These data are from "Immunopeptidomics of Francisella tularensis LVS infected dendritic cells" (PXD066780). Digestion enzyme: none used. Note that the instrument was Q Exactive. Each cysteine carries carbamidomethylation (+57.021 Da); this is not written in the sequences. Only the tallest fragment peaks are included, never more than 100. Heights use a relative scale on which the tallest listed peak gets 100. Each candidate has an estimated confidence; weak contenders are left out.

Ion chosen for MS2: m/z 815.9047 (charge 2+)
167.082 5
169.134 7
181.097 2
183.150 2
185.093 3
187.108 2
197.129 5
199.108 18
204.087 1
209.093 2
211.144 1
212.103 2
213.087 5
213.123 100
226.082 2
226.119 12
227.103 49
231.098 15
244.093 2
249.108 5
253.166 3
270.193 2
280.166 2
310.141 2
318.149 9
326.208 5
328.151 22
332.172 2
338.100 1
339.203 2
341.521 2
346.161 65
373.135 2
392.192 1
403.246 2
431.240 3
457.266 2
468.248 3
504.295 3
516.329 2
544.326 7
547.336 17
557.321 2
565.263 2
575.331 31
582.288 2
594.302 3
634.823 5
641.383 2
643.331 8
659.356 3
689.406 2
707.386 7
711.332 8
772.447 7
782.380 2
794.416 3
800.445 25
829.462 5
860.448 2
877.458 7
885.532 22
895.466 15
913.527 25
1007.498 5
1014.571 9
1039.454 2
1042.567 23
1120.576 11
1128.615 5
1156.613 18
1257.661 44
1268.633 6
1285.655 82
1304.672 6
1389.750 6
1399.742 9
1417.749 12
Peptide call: LRFSAPQIENEPET
Chance of being right: 0.99
Explained intensity: 67%
Backbone bonds with an ion: 9 of 13
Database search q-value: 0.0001
Order taken from the database: L1-R2, F3-S4, P6-Q7, E13-T14
Ion assignments:
| m/z | ion |
|---|---|
| 199.108 | internal EP-CO |
| 209.093 | internal EP-H2O |
| 226.082 | internal EN-H2O |
| 226.119 | internal PQ |
| 227.103 | internal EP |
| 231.098 | y2-H2O |
| 244.093 | internal EN |
| 249.108 | y2 |
| 253.166 | b2-NH3 |
| 270.193 | b2 |
| 328.151 | y3-H2O |
| 339.203 | internal PQI |
| 346.161 | y3 |
| 373.135 | internal ENE |
| 457.266 | b8++ |
| 468.248 | internal PQIE |
| 504.295 | b4 |
| 547.336 | a5 |
| 557.321 | b5-H2O |
| 575.331 | b5 |
| 582.288 | internal PQIEN |
| 634.823 | b11-NH3++ |
| 643.331 | b11++ |
| 711.332 | internal PQIENE |
| 772.447 | a7 |
| 800.445 | b7 |
| 885.532 | a8 |
| 913.527 | b8 |
| 1014.571 | a9 |
| 1039.454 | y9-NH3 |
| 1042.567 | b9 |
| 1128.615 | a10 |
| 1156.613 | b10 |
| 1257.661 | a11 |
| 1268.633 | b11-NH3 |
| 1285.655 | b11 |